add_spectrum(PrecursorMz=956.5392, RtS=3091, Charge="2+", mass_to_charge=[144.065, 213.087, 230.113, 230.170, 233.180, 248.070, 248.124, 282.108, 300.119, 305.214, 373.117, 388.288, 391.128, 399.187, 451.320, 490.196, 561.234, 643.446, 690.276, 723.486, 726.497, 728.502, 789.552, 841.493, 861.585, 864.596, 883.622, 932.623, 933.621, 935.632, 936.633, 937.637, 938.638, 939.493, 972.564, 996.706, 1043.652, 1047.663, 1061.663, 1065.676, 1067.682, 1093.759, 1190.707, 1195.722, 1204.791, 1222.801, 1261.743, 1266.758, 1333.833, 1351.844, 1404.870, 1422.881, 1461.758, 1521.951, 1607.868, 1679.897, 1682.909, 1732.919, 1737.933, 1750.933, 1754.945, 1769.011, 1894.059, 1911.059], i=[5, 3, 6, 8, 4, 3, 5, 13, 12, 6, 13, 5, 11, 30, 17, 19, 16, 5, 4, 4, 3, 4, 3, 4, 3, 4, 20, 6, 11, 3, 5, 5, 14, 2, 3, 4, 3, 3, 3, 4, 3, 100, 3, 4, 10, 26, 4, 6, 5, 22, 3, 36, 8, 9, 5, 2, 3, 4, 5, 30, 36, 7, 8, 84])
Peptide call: (ac)-TSC(cam)VAEEPIK(tmtpro)K(tmtpro) [almost certain, 99%]
Monoisotopic mass: 1911.0632 Da
Error: +0.3 ppm
Matched intensity: 50%
Bond coverage: 10 of 10
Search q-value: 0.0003
Taxon: Rattus norvegicus
Observed mass: 1911.064 Da
Fragment ions:
144.065,b1
213.087,b2-H2O
248.070,internal-SC(cam)
305.214,whole tag
373.117,b3-H2O
391.128,b3
451.320,y1
490.196,b4
561.234,b5
643.446,internal-PIK(tmtpro)
690.276,b6
841.493,y9++
883.622,y2
996.706,y3
1093.759,y4
1204.791,y5-H2O
1222.801,y5
1333.833,y6-H2O
1351.844,y6
1404.870,y7-H2O
1422.881,y7
1461.758,b10
1521.951,y8
1769.011,y10

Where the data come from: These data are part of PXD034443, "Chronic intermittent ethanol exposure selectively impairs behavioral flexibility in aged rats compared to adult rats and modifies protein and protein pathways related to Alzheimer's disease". The origin of the sample is Rattus norvegicus. Sample details: material: hippocampus; time: young adult (8 weeks old at start); tmt mix: ethanol gavage and water gavage rats; fraction: 19. Digestion: trypsin. Acquisition was done on Q Exactive HF.